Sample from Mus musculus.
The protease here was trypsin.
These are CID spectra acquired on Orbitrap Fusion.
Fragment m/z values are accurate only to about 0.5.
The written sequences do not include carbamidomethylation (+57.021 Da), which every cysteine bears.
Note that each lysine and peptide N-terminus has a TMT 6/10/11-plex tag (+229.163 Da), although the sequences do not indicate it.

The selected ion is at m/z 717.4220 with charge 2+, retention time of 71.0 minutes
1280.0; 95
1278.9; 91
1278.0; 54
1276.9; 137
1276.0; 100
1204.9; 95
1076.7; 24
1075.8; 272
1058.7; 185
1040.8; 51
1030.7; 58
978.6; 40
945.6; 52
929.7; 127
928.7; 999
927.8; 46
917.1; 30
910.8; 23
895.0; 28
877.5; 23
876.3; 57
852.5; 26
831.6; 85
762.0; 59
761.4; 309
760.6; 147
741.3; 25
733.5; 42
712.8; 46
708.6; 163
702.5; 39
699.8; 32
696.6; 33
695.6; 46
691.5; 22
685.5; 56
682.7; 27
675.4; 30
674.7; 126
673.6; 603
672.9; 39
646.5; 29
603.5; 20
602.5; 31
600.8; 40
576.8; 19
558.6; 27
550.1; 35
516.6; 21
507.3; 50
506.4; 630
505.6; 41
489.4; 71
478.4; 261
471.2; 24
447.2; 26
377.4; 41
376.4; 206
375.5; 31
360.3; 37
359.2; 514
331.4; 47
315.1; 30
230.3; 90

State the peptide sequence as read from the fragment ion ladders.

Precursor m/z = 717.4220, charge = 2+, neutral mass = 1432.829 Da.

y ions read from the C-terminal end; the starting point is water plus a proton (19.018):
y1 376.4: +357.4 = K(+229.16)
y 673.6: +297.2 = a gap, perhaps C(+57.02) + H
y 760.6: +87.0 = S
y 831.6: +71.0 = A
y 928.7: +97.1 = P
y 1075.8: +147.1 = F
Mass difference, last y ion to MH+: 358.0 = E with the terminal +229.16

b ladder (N-terminus first), start = proton (1.007):
b1 359.2: +358.2 = E with the terminal +229.16
b2 506.4: +147.2 = F
b3 603.5: +97.1 = P
b5 761.4: +157.9 = a gap, perhaps A + S, or G + T
b7 945.6: +184.2 = a gap, perhaps A + L/I, or P + S
b8 1058.7: +113.1 = L/I
From the end of the b ladder to the whole peptide (MH+, less water): 357.1 = K(+229.16)

Sequence with mass gaps: EFPAS<184.2>LK. Each L may be isoleucine.

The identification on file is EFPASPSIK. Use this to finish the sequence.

The gap of 184.2 is PS, calculated 184.085.
The peptide's calculated mass is 1432.833 Da.

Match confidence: 99%
Matched peaks:
mz,ion
376.4,y1
673.6,y4
760.6,y5
831.6,y6
928.7,y7
1075.8,y8
359.2,b1
506.4,b2
603.5,b3
761.4,b5
945.6,b7
1058.7,b8
910.8,y7-H2O
1040.8,b8-H2O
331.4,a1
478.4,a2
646.5,a4
733.5,a5
1030.7,a8
708.6,p-H2O(2+)
360.3,b1 isotope
377.4,y1 isotope
507.3,b2 isotope
674.7,y4 isotope
929.7,y7 isotope
1076.7,y8 isotope